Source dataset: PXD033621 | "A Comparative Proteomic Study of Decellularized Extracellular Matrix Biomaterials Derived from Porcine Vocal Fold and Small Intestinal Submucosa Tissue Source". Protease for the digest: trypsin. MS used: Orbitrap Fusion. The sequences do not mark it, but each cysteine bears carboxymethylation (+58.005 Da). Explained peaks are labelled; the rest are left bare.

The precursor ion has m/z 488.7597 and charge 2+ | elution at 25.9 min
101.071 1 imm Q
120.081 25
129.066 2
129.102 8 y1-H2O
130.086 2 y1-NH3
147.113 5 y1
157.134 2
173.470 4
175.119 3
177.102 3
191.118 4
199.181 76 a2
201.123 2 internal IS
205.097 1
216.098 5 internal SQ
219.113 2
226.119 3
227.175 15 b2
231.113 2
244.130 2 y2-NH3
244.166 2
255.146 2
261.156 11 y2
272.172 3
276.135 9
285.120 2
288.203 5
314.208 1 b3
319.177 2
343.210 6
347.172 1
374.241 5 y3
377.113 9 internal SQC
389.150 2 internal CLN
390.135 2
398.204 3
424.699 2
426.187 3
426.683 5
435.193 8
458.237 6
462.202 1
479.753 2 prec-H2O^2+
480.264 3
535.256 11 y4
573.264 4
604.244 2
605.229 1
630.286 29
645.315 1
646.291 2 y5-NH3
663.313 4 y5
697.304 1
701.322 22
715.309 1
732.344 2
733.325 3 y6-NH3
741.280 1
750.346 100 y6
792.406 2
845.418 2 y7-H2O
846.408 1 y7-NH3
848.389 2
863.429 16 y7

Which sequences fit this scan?
IISQCLNK, probability 99%

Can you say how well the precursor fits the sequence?
Error in ppm: -1.1 (calculated m/z 488.7602).

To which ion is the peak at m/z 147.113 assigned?
Ion y1 is the peak at m/z 147.113: the last residue (K), charge 1+.

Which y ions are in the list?
y1, y2, y3, y4, y5, y6 and y7.

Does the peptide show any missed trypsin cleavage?
Zero missed sites.